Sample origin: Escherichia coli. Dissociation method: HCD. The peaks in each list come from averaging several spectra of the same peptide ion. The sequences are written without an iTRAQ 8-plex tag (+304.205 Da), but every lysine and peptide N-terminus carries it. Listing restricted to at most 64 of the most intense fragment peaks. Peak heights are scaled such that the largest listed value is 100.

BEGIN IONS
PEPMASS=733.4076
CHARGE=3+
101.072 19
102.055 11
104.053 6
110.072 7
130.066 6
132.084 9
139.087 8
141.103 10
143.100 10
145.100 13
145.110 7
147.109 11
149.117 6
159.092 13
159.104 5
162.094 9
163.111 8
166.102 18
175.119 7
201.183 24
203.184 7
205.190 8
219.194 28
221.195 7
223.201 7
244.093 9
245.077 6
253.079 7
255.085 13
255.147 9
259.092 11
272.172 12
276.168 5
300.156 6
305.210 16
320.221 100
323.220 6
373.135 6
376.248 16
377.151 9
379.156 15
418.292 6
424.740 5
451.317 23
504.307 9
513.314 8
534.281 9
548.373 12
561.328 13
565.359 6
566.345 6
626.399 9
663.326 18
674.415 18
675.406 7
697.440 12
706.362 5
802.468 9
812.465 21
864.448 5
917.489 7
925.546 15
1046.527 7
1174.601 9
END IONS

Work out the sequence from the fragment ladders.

The precursor ion (m/z 733.4076, charge 3+) has a neutral mass of 2197.201 Da.

For the y series, read from the C-terminus and start from water plus a proton (19.018):
y1 175.119: +156.101 = R
y2 272.172: +97.053 = P
y? 513.314: +241.142 = a gap that fits L/I + Q (order open)
y? 626.399: +113.085 = L/I
y? 697.440: +71.041 = A
y? 812.465: +115.025 = a mass that would fit D
y? 925.546: +113.081 = L/I
Whole peptide (MH+) minus the last y ion: 1272.66 = an unassigned stretch

From a start of one proton (1.007), the b ions read from the N-terminal end:
b1 376.248: +375.241 = A with the terminal +304.21
b2 504.307: +128.059 = Q
b3 561.328: +57.021 = G
b4 674.415: +113.087 = L/I
b5 802.468: +128.053 = Q
b6 917.489: +115.021 = D
b7 1046.527: +129.038 = E
b8 1174.601: +128.074 = Q

The complement of y 925.546 lies 99.07 from b 1174.601: V

Sequence with mass gaps: AQGLQDEQVL[gap 115.025]AL[gap 241.142]PR. L = Leu or Ile.

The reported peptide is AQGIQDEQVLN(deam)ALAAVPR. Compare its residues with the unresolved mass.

N(deam) weighs 115.027, for the gap of 115.025.
AAV weighs 241.143, for the gap of 241.142.
Total: 2197.201 Da calculated, 2197.201 Da from the precursor.

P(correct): 0.99
Assigned peaks:
175.12	y1
272.17	y2
513.31	y5
626.40	y6
697.44	y7
812.47	y8
925.55	y9
376.25	b1
504.31	b2
561.33	b3
674.42	b4
802.47	b5
917.49	b6
1046.53	b7
1174.60	b8
255.15	y2-17
300.16	internal-LN(deam)A
373.14	internal-QDE
101.07	imm. Q
102.06	imm. E
305.21	tag ion